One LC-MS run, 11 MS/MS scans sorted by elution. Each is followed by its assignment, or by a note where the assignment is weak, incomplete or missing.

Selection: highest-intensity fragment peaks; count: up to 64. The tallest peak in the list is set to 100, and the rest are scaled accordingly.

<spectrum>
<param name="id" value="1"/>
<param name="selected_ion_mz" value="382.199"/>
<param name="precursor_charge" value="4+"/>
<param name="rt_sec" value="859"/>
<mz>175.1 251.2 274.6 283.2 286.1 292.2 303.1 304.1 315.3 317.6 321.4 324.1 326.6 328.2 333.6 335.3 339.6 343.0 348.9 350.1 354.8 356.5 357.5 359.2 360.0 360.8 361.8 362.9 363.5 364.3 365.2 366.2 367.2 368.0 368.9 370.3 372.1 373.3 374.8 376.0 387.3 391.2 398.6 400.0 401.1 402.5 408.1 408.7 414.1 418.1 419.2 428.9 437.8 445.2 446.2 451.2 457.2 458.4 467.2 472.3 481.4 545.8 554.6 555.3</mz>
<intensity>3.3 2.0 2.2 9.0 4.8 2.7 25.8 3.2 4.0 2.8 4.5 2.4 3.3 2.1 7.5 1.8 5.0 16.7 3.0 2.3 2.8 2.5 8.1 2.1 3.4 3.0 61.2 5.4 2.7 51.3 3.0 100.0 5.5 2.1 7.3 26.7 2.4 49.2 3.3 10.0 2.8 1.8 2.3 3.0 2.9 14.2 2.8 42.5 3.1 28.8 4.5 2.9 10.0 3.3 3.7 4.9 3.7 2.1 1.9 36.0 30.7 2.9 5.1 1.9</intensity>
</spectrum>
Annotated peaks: 175.1 is y1 | 283.2 is y4^2+ | 303.1 is y2 | 343.0 is b1 | 357.5 is y9^3+ | 370.3 is b8^3+ | 408.7 is b9^3+ | 418.1 is y3 | 419.2 is y3 isotope | 437.8 is b6^2+ | 472.3 is b7-H2O^2+ | 481.4 is b7^2+
Possible sequences:
1. [TMT6plex]-IIHHSGSM[Oxidation]DQR: 0.90
Molecular formula: C60[13C]4H105N20[15N]O20S
Calculated mass: 1524.7670 Da
Precursor neutral mass: 1524.767 Da
Order not shown by the fragments: H3-G6

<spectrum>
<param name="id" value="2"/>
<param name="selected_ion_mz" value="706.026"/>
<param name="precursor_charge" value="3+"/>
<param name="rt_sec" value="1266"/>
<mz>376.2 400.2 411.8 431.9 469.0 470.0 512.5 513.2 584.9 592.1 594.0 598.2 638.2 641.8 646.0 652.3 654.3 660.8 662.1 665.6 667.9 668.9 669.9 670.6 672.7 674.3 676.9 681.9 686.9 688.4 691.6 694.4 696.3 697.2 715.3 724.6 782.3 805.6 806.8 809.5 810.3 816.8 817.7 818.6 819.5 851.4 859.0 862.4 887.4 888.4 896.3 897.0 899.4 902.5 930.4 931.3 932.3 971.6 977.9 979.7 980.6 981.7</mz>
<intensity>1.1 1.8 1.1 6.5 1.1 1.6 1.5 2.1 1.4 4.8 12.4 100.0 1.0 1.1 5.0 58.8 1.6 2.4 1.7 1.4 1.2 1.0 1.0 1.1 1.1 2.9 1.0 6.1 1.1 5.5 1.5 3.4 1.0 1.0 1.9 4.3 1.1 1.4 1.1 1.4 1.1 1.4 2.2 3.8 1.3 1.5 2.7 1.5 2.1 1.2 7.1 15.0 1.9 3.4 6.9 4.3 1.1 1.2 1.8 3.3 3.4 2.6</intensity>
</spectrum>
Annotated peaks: -
Possible sequences: unassigned
Precursor neutral mass: 2115.056 Da

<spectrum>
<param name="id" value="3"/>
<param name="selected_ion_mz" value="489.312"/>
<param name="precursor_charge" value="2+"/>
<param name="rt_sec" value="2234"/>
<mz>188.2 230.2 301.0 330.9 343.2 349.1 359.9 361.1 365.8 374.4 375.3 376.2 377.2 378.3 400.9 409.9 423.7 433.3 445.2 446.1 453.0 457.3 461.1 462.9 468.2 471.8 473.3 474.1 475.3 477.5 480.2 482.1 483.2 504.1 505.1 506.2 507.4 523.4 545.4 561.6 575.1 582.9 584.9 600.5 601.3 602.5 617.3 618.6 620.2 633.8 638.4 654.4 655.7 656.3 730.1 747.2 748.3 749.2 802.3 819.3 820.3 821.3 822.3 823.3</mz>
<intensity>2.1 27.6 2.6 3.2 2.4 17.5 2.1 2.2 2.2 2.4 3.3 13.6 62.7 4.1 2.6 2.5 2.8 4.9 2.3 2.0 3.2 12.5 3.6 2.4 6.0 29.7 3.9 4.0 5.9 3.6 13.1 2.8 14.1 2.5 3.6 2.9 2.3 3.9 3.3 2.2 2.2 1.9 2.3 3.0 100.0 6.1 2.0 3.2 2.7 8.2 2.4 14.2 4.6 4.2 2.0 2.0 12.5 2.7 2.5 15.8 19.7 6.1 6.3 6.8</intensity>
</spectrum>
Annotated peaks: -
Possible sequences: unknown
Precursor neutral mass: 976.609 Da

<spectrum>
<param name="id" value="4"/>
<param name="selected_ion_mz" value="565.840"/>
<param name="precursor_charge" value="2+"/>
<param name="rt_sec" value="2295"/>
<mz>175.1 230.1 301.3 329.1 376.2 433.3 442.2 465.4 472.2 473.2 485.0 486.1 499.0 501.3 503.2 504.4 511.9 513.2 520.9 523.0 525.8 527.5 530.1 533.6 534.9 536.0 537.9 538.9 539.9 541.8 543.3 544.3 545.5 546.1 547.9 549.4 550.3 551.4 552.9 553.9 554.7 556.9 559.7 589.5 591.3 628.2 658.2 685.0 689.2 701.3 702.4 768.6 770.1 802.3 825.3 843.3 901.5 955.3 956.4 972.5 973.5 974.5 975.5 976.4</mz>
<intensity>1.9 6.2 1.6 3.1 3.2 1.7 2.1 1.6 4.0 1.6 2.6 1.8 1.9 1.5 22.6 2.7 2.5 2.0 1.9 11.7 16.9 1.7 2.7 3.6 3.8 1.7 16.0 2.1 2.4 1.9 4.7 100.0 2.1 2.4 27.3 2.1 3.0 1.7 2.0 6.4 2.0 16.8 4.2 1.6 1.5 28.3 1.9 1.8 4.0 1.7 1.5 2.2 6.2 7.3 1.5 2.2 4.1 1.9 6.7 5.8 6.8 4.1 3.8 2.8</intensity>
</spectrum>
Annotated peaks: -
Possible sequences: none found
Precursor neutral mass: 1129.665 Da

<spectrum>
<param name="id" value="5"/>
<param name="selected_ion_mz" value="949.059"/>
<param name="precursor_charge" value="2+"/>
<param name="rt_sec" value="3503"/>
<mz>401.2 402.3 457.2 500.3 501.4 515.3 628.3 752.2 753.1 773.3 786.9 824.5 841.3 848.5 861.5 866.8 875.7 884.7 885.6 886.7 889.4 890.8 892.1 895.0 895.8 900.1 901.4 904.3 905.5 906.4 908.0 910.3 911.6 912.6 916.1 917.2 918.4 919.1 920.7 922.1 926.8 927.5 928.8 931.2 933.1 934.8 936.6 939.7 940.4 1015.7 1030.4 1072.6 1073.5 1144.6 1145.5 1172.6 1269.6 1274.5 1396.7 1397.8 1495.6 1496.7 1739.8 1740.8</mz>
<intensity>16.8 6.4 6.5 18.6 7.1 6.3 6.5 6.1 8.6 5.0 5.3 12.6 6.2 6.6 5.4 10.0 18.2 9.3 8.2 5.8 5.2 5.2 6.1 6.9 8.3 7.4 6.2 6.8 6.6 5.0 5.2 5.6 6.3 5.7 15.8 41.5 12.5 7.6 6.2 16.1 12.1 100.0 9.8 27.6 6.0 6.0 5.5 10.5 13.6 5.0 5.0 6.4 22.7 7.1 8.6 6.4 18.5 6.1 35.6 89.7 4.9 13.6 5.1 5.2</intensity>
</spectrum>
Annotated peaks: -
Possible sequences: no confident match
Precursor neutral mass: 1896.103 Da

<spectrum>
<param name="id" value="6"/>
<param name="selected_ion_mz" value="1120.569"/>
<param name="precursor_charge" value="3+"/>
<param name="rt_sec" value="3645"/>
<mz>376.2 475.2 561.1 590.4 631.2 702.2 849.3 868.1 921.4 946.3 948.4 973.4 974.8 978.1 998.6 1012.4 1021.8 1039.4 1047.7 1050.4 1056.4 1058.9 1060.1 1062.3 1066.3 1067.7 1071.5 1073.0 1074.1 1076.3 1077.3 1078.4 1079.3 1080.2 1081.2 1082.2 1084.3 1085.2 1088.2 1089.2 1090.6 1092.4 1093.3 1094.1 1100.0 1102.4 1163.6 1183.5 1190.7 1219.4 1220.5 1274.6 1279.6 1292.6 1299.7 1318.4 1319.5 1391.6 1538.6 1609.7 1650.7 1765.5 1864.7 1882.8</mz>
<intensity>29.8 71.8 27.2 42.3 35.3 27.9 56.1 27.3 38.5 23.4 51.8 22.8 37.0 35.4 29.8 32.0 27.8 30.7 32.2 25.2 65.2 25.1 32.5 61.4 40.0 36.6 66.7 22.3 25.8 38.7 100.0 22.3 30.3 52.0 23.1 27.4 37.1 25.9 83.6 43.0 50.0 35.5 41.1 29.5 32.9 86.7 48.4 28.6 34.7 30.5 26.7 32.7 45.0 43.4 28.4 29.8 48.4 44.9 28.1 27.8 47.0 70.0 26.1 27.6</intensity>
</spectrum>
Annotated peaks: 376.2 is b2^2+ | 868.1 is b12^2+ | 946.3 is y10 | 978.1 is b14^2+ | 1021.8 is b15^2+ | 1071.5 is b16^2+ | 1090.6 is y23^2+ | 1219.4 is y13 | 1220.5 is y13 isotope | 1279.6 is b7 | 1318.4 is y14
Possible sequences:
1. [TMT6plex]-K[TMT6plex]YSDVEVPASVTGYSVASDGDSGTGSPLR: 0.70
Precursor neutral mass: 3358.685 Da

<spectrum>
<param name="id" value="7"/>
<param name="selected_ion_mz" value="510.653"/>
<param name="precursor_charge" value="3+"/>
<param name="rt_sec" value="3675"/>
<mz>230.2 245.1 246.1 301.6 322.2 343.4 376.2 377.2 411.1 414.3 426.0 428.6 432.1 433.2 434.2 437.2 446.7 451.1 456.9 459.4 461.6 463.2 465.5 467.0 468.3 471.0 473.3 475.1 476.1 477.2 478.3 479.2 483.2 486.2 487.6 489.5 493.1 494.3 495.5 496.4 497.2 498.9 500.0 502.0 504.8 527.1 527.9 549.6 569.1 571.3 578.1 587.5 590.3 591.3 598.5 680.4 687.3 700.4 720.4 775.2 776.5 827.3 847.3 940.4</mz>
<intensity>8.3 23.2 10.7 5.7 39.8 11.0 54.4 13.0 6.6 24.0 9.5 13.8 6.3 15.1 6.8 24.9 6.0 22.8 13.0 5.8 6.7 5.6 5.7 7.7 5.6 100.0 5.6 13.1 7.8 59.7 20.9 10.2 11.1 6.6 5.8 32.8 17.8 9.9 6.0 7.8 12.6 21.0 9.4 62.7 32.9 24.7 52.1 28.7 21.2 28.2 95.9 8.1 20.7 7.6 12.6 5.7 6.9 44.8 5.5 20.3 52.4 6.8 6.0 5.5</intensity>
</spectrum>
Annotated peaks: -
Possible sequences: no reliable match
Precursor neutral mass: 1528.937 Da

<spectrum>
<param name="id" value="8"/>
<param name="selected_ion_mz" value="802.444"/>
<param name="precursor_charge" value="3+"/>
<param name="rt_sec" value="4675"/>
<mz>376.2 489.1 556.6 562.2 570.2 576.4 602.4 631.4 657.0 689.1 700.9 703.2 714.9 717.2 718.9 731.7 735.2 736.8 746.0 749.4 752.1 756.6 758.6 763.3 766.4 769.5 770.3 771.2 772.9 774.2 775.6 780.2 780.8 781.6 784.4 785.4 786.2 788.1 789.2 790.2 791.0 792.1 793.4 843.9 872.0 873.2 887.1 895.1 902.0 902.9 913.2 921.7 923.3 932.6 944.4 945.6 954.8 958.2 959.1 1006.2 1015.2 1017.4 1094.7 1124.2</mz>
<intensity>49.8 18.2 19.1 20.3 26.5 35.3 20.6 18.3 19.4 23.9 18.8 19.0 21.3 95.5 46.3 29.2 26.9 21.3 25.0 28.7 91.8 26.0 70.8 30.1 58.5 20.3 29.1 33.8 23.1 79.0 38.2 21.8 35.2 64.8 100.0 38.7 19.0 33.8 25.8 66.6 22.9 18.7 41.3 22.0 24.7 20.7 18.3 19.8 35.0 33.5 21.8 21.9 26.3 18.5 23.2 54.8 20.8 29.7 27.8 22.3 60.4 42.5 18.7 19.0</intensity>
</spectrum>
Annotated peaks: -
Possible sequences: no peptide assigned
Precursor neutral mass: 2404.310 Da

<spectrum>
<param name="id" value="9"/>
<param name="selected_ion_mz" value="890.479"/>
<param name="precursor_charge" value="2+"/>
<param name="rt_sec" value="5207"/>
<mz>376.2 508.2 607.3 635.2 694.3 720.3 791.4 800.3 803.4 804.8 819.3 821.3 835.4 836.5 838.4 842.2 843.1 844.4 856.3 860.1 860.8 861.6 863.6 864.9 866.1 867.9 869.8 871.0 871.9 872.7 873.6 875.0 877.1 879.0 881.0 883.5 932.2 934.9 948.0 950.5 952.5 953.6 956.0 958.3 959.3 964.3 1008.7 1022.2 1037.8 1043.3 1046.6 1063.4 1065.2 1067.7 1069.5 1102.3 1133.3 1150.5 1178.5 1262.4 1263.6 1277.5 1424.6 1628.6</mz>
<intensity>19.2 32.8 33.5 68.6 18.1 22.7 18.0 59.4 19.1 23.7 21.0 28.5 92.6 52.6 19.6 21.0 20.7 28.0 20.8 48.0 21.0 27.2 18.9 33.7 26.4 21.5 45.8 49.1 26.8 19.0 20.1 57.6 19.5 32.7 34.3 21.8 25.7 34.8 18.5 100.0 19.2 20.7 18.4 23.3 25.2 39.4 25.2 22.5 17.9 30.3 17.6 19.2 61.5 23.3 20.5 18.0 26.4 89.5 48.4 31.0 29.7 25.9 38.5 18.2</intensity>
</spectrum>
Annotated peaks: -
Possible sequences: unassigned
Precursor neutral mass: 1778.943 Da

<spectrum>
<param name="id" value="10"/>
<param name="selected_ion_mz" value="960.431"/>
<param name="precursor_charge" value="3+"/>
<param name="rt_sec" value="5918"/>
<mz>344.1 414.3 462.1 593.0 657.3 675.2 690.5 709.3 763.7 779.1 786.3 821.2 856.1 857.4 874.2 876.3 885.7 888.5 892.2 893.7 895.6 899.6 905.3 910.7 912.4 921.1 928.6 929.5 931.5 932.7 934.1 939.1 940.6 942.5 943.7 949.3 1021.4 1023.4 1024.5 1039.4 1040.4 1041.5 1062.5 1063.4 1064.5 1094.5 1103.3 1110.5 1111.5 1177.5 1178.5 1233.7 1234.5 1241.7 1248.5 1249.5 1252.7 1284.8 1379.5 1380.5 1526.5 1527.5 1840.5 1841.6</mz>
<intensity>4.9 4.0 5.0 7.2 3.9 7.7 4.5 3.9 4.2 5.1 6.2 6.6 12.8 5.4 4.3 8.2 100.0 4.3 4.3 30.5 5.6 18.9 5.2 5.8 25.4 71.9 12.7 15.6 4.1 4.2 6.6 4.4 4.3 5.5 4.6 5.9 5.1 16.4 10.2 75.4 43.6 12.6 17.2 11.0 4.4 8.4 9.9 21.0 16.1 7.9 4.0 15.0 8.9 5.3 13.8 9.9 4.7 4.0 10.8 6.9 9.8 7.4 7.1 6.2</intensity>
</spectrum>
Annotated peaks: -
Possible sequences: no reliable match
Precursor neutral mass: 2878.271 Da

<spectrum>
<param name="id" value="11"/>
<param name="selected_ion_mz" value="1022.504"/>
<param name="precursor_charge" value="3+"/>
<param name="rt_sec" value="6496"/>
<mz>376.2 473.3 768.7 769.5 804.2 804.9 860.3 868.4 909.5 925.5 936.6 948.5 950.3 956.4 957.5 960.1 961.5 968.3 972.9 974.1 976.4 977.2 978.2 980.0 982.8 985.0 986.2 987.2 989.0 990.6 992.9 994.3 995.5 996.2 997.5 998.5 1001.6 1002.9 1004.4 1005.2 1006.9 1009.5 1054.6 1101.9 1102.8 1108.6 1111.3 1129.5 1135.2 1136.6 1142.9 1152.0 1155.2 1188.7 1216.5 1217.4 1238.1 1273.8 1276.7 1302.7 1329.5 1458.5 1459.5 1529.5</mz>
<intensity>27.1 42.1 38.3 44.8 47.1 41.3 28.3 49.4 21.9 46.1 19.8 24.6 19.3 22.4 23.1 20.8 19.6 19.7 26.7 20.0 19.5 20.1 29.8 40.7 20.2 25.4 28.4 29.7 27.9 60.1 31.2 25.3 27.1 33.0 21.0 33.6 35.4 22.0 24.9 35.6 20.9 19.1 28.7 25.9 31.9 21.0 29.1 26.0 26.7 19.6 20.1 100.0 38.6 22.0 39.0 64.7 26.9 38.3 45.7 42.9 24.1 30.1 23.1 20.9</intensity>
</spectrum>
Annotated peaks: -
Possible sequences: unknown
Precursor neutral mass: 3064.490 Da

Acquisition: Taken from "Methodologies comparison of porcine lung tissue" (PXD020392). The sample under study is from Sus scrofa domesticus. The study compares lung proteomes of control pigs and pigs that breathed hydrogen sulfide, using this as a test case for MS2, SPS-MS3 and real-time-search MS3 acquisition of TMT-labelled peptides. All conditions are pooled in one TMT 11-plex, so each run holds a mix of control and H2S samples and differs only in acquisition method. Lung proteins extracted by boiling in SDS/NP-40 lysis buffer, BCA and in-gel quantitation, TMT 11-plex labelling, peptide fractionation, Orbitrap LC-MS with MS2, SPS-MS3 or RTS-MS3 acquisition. Sample details: material: lung tissue; tmt mix: control and hydrogen sulfide inhalation lung samples; fraction: fraction 4. enzyme=trypsin. Fragmentation: CID; instrument: Orbitrap Fusion Lumos. Low-resolution MS/MS; allow 0.5 m/z on fragment masses.